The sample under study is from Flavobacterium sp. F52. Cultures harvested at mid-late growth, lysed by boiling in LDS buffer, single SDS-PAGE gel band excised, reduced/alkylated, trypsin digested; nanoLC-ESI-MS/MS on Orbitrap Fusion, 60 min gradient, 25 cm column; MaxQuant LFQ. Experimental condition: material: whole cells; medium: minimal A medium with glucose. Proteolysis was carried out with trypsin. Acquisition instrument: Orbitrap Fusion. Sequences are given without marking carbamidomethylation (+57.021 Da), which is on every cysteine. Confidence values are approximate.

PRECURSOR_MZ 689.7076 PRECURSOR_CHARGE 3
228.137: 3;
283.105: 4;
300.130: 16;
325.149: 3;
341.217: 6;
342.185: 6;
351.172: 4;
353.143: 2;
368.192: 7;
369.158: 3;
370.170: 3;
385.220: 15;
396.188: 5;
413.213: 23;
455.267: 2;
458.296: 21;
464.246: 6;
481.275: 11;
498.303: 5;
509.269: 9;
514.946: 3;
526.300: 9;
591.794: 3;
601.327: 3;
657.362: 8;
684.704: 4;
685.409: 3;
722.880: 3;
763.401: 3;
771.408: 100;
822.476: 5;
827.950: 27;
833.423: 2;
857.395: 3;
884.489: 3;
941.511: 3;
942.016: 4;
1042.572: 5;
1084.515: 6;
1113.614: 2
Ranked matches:
#1 ANNLIPM(ox)LSAGFHNIPLTK (prob. 0.90)
Modified residues: oxidation on M7; Precursor error: +1.3 ppm; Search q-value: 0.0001; Measured neutral mass: 2066.101 Da
Identified fragments:
228.137: 3 unknown;
283.105: 4 b3-NH3+;
300.130: 16 b3+;
325.149: 3 unknown;
341.217: 6 int. NLI;
342.185: 6 unknown;
351.172: 4 unknown;
353.143: 2 unknown;
368.192: 7 unknown;
369.158: 3 unknown;
370.170: 3 unknown;
385.220: 15 a4+;
396.188: 5 b4-NH3+;
413.213: 23 b4+;
455.267: 2 unknown;
458.296: 21 y4+;
464.246: 6 unknown;
481.275: 11 unknown;
498.303: 5 a5+;
509.269: 9 b5-NH3+;
514.946: 3 unknown;
526.300: 9 b5+;
591.794: 3 unknown;
601.327: 3 unknown;
657.362: 8 unknown;
684.704: 4 unknown;
685.409: 3 unknown;
722.880: 3 y13++;
763.401: 3 unknown;
771.408: 100 y14++;
822.476: 5 y7+;
827.950: 27 y15++;
833.423: 2 unknown;
857.395: 3 unknown;
884.489: 3 y16++;
941.511: 3 y17++;
942.016: 4 y17++ 13C;
1042.572: 5 unknown;
1084.515: 6 unknown;
1113.614: 2 unknown